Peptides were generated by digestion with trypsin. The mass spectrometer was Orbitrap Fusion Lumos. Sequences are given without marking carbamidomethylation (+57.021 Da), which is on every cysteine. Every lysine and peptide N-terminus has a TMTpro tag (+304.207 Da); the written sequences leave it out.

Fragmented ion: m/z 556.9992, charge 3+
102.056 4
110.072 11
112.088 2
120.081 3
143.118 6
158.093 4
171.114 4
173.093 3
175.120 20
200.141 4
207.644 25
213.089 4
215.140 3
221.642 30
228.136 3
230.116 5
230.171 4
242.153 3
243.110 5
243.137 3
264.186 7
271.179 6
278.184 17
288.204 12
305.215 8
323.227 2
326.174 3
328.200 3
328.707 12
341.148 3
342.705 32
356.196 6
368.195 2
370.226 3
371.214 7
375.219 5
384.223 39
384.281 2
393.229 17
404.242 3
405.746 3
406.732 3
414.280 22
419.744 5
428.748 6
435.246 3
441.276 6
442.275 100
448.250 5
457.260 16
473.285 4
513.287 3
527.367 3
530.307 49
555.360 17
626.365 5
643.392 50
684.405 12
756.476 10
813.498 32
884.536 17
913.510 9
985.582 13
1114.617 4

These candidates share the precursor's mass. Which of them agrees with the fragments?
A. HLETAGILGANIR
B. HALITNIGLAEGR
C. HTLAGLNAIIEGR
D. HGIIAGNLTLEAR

The answer is HLETAGILGANIR, option A. Ion matches (b and y): 20 for A, 3 for B, 4 for C and 3 for D.

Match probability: 0.99
Explained peaks: y1 (175.120), y2 (288.204), y4 (473.285), y5 (530.307), y6 (643.392), y7 (756.476), y8 (813.498), y9 (884.536), y10 (985.582), y11 (1114.617), b1 (442.275), b1++ (221.642), b2 (555.360), b2++ (278.184), b3 (684.405), b3++ (342.705), b4++ (393.229), b5++ (428.748), b6 (913.510), b6++ (457.260), y1-NH3 (158.093), y2-NH3 (271.179), y6-NH3 (626.365), y7-NH3++ (370.226), b4-H2O++ (384.223), b5-H2O++ (419.744), b6-H2O++ (448.250), a1 (414.280), a2 (527.367), int. GI-CO (143.118), int. GI (171.114), int. TA (173.093), int. NI-CO (200.141), int. LE-CO (215.140), int. NI (228.136), int. TAG (230.116), int. AGI (242.153), int. GAN (243.110), int. LE (243.137), int. LGAN (356.196), imm E (102.056), imm H (110.072), imm R-NH3 (112.088), whole tag (305.215)